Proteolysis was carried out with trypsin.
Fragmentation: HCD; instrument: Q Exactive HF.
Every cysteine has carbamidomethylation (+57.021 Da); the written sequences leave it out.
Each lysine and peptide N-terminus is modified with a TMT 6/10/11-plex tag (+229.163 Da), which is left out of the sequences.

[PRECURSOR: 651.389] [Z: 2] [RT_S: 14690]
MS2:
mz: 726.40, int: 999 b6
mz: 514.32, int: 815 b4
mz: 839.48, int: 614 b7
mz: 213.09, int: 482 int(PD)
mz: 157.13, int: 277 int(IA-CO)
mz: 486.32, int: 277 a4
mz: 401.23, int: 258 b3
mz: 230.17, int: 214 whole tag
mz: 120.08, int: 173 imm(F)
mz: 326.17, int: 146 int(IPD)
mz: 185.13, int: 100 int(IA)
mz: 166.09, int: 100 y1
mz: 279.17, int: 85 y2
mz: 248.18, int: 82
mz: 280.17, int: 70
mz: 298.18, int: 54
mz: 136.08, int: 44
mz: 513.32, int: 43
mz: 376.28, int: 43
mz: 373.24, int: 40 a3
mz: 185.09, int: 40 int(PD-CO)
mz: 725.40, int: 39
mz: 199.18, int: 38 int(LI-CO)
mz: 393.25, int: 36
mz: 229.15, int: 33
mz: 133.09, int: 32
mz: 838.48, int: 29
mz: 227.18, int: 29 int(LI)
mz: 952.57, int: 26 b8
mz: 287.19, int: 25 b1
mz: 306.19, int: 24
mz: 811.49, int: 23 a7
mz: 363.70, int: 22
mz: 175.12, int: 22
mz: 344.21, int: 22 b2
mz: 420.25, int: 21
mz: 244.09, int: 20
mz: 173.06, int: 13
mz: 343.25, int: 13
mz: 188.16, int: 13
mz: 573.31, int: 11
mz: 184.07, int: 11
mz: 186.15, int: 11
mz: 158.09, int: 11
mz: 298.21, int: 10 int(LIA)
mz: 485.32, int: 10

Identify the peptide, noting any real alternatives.
GGGIPDLIAIF, near certain, 99%

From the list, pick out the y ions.
y1 and y2.